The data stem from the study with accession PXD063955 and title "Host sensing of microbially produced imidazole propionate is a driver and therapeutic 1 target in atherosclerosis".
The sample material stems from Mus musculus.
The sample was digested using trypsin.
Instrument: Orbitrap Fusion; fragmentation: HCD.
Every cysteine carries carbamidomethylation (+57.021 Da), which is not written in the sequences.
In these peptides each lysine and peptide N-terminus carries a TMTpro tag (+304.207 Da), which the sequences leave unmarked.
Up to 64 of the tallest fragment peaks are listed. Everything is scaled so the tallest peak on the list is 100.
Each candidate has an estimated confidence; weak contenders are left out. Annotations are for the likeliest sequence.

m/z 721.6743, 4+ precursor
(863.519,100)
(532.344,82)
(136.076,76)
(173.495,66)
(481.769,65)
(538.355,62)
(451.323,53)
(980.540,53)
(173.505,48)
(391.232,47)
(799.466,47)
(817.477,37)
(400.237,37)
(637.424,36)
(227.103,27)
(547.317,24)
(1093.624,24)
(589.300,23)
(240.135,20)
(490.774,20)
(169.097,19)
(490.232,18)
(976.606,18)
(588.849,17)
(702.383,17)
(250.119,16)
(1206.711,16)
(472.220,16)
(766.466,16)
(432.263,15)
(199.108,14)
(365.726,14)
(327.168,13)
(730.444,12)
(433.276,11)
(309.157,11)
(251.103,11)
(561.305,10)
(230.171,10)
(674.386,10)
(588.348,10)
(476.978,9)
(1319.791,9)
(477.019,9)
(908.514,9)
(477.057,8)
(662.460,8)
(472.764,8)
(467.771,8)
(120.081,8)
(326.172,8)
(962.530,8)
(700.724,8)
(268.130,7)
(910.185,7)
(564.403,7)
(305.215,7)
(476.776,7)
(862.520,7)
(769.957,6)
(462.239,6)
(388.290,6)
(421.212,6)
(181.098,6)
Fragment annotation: 451.323 is y(1)+; 538.355 is y(2)+; 637.424 is y(3)+; 766.466 is y(4)+; 863.519 is y(5)+; 432.263 is y(5)++; 976.606 is y(6)+; 433.276 is b(2)+; 532.344 is b(3)+; 730.444 is b(5)+; 817.477 is b(6)+; 980.540 is b(7)+; 1093.624 is b(8)+; 1206.711 is b(9)+; 1319.791 is b(10)+; 799.466 is b(6)-H2O+; 962.530 is b(7)-H2O+; 169.097 is int(PA); 181.098 is int(PT-H2O); 199.108 is int(PT); 227.103 is int(PE); 240.135 is int(PAA); 251.103 is int(SY); 326.172 is int(PEV); 327.168 is int(PAAS); 421.212 is int(ASYV); 490.232 is int(PAASY); 589.300 is int(PAASYV); 136.076 is Imm-Y; 305.215 is tag ion
ID: AGVPTSYLLIPAASYVLPEVSK, probability 99%
PTMs: only the fixed ones
Molecular formula: C123[13C]14H221N25[15N]4O37
Theoretical neutral mass: 2882.6654 Da
Error: +0.9 ppm
Share of listed intensity explained: 60%
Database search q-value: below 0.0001
Neutral mass: 2882.668 Da
Order not shown by the fragments: A1-G2, P4-T5, P11-V16